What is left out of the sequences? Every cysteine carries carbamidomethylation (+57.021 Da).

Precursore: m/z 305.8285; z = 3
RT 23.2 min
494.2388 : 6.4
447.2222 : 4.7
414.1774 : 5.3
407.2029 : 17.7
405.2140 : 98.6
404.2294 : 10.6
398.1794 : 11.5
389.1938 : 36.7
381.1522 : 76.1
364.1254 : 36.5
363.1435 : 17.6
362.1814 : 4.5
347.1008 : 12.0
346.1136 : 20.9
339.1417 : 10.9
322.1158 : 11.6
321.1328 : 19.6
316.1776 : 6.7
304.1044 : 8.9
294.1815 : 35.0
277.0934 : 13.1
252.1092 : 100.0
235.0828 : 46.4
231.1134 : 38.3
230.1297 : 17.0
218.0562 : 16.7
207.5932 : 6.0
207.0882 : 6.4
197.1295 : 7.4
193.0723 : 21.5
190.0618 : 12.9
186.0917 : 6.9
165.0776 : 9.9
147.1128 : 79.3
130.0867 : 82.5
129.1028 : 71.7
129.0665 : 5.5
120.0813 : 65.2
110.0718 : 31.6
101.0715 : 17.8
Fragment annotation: immonium Q = 101.0715 | immonium H = 110.0718 | immonium F = 120.0813 | y1-18 = 129.1028 | y1-17 = 130.0867 | y1 = 147.1128 | b2-17 = 235.0828 | b2 = 252.1092 | y2 = 294.1815 | b3-18 = 363.1435 | b3-17 = 364.1254 | b3 = 381.1522 | y3-18 = 404.2294 | y3-17 = 405.2140 | b4 = 494.2388
Possible identities:
#1 NHEIQFK (prob. 95%)
PTMs: none; Mass error: +2.9 ppm; Intensity explained: 70%; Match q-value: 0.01; Protein match: Multidrug-efflux transporter (HMPREF9195_02028, A0AA87TE65); Protein positions: 230-236; Neutral mass: 914.464 Da; Residues the ladder does not order: N1-H2

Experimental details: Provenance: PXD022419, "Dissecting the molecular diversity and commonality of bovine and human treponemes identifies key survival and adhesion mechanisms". Experimental condition: material: cell pellet. The proteins were cleaved with trypsin. Measurements were performed with Q Exactive as the instrument.